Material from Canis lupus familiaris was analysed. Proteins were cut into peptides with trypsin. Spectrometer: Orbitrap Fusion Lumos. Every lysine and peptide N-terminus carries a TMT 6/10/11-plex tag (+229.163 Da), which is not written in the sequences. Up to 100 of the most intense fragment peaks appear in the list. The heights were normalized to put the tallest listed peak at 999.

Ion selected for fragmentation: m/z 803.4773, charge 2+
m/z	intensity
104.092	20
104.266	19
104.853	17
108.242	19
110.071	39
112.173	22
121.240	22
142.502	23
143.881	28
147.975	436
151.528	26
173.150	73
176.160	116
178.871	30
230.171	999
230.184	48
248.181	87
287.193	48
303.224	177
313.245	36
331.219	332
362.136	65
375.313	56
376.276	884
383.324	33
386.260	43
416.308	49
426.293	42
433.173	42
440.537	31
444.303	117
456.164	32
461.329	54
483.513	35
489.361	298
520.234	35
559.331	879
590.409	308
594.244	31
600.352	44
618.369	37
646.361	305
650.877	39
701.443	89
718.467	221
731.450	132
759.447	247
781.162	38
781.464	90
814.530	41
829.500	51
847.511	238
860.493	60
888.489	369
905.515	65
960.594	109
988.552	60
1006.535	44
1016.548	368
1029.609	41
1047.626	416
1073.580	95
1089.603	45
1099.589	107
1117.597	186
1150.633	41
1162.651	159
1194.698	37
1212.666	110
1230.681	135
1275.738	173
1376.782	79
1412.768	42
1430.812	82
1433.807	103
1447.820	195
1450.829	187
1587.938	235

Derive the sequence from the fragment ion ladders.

With a charge of 2+, the precursor at m/z 803.4773 amounts to 1604.940 Da as a neutral molecule.

y-ion series, C-terminus onward, starting at 19.018 (water plus a proton):
y1 376.276: +357.258 = K(+229.16)
y2 489.361: +113.085 = L/I
y3 590.409: +101.048 = T
y4 718.467: +128.058 = Q
y5 847.511: +129.044 = E
y6 960.594: +113.083 = L/I
y7 1047.626: +87.032 = S
y8 1162.651: +115.025 = D
y9 1275.738: +113.087 = L/I
The whole peptide (MH+) lies 330.21 above the last y ion, matching T with the terminal +229.16

Take a proton (1.007) as the start and read the b series from the N-terminus:
b1 331.219: +330.212 = T with the terminal +229.16
b2 444.303: +113.084 = L/I
b3 559.331: +115.028 = D
b4 646.361: +87.030 = S
b5 759.447: +113.086 = L/I
b6 888.489: +129.042 = E
b7 1016.548: +128.059 = Q
b8 1117.597: +101.049 = T
b9 1230.681: +113.084 = L/I
Gap from the last b ion to MH+ - H2O: 357.26 = K(+229.16)

Answer: the peptide is TLDSLEQTIK, with calculated mass 1604.939 Da. The masses do not tell L from I, so that choice is not read from the ladders.

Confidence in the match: almost certain, 99%
Peak assignments: 376.28 is y1+ +K | 489.36 is y2+ +I | 590.41 is y3+ +T | 718.47 is y4+ +Q | 847.51 is y5+ +E | 960.59 is y6+ +L | 1047.63 is y7+ +S | 1162.65 is y8+ +D | 1275.74 is y9+ +L | 331.22 is b1+ +T | 444.30 is b2+ +L | 559.33 is b3+ +D | 646.36 is b4+ +S | 759.45 is b5+ +L | 888.49 is b6+ +E | 1016.55 is b7+ +Q | 1117.60 is b8+ +T | 1230.68 is b9+ +I | 701.44 is y4-NH3+ | 829.50 is y5-H2O+ | 1029.61 is y7-H2O+ | 426.29 is b2-H2O+ | 1099.59 is b8-H2O+ | 1212.67 is b9-H2O+ | 303.22 is a1+ | 416.31 is a2+ | 618.37 is a4+ | 731.45 is a5+ | 860.49 is a6+ | 988.55 is a7+ | 1089.60 is a8+ | 230.17 is cleaved tag